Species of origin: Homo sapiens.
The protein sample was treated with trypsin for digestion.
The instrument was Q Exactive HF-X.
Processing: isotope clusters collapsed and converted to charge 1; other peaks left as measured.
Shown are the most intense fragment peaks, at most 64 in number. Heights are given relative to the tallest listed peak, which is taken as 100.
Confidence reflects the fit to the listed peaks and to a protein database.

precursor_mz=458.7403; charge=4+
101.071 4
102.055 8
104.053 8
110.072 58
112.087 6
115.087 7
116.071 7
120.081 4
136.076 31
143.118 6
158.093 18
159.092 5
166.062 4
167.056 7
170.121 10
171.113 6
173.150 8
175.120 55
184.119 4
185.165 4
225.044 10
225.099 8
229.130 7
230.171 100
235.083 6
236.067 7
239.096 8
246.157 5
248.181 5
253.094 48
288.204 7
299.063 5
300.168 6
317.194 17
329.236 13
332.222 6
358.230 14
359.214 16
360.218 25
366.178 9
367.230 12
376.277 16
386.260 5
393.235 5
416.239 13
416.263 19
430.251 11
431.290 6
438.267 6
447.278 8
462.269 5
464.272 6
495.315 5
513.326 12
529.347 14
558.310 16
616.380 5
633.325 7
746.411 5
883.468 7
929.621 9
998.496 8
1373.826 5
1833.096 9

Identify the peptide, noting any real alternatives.
- DHIC(cam)K(tmt)DM(ox)SALVAAR | confident

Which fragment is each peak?
- 230.171: whole tag
- 110.072: Imm-H
- 175.120: y1
- 253.094: b2
- 416.263: y4
- 158.093: y1-NH3
- 317.194: y3
- 529.347: y5
- 366.178: b3
- 998.496: b6
- 104.053: Imm-M
- 225.099: a2
- 229.130: y2-NH3
- 883.468: b5
- 633.325: internal C(cam)K(tmt)D
- 235.083: b2-H2O
- 112.087: Imm-R-NH3
- 300.168: y3-NH3
- 746.411: internal IC(cam)K(tmt)D
- 246.157: y2

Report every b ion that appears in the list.
b2, b3, b5 and b6.

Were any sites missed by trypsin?
Missed cleavage count: 1; located after K5.